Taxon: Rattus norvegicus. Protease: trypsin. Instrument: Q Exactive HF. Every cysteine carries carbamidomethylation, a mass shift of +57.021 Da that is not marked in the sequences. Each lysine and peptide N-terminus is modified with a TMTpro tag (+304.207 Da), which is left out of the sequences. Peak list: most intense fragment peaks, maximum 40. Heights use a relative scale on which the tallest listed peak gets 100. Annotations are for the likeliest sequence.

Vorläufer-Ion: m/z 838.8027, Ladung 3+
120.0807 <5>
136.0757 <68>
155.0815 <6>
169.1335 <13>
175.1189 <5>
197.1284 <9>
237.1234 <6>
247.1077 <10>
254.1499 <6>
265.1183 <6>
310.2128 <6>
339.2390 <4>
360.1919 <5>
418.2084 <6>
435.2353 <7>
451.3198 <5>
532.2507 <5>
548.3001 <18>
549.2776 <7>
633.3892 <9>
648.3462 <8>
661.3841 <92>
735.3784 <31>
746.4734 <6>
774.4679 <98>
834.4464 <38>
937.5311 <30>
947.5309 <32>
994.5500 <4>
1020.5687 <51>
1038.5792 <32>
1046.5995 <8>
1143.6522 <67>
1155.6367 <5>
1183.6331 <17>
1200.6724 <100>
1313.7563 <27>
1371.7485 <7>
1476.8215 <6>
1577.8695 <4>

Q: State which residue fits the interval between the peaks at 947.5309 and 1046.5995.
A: For a gap of 99.0686, the match is valine (V), with residue mass 99.0684.

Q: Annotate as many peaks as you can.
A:
y1 +R	175.1189
y3 +PY	435.2353
y4 +N	549.2776
y5 +V	648.3462
y6 +S	735.3784
y7 +V	834.4464
y8 +L	947.5309
y9 +V	1046.5995
y10 +P	1143.6522
y11 +G	1200.6724
y12 +I	1313.7563
y13 +Y	1476.8215
y14 +T	1577.8695
b2 +EN	548.3001
b3 +L	661.3841
b4 +I	774.4679
b5 +Y	937.5311
b6 +T	1038.5792
b9 +YIG	1371.7485
y3-NH3	418.2084
y4-NH3	532.2507
b6-H2O	1020.5687
b7-H2O	1183.6331
a3	633.3892
a4	746.4734
internal GP	155.0815
internal PV-CO	169.1335
internal PV	197.1284
internal YT-CO	237.1234
internal YT-H2O	247.1077
internal GPV	254.1499
internal YT	265.1183
internal PVL	310.2128
Imm-Y	136.0757

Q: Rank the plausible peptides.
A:
1. ENLIYTYIGPVLVSVNPYR (firm)

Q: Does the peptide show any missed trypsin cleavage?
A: Missed sites: 0.